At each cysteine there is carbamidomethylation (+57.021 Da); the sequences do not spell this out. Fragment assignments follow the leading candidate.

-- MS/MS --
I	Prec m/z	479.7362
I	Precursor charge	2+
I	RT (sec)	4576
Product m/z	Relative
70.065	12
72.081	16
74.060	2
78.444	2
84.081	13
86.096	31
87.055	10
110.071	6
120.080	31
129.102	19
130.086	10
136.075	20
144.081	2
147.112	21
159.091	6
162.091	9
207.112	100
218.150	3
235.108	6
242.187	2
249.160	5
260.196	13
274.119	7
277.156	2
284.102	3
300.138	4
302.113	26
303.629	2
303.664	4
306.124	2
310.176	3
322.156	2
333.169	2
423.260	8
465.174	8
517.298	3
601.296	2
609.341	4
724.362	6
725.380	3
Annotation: 147.11 -> y1, 260.20 -> y2, 423.26 -> y3, 609.34 -> y4, 724.36 -> y5, 235.11 -> b2, 129.10 -> y1-H2O, 130.09 -> y1-NH3, 242.19 -> y2-H2O, 207.11 -> a2, 249.16 -> internal YL-CO, 274.12 -> internal DW-CO, 277.16 -> internal YL, 302.11 -> internal DW, 465.17 -> internal DWY, 84.08 -> imm(K-NH3), 86.10 -> imm(L/I), 120.08 -> imm(F), 136.08 -> imm(Y), 159.09 -> imm(W)
Best match: SFDWYLK
Confidence in the match: 98%
Modified residues: none | Formula: C48H63N9O12 | Bonds covered: 5 of 6 | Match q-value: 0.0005

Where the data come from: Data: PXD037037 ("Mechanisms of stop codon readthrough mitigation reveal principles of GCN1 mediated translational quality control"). The study covers Caenorhabditis elegans and Homo sapiens. Proteins were digested with trypsin. The fragmentation method was HCD, and the measurements were made on Q Exactive HF.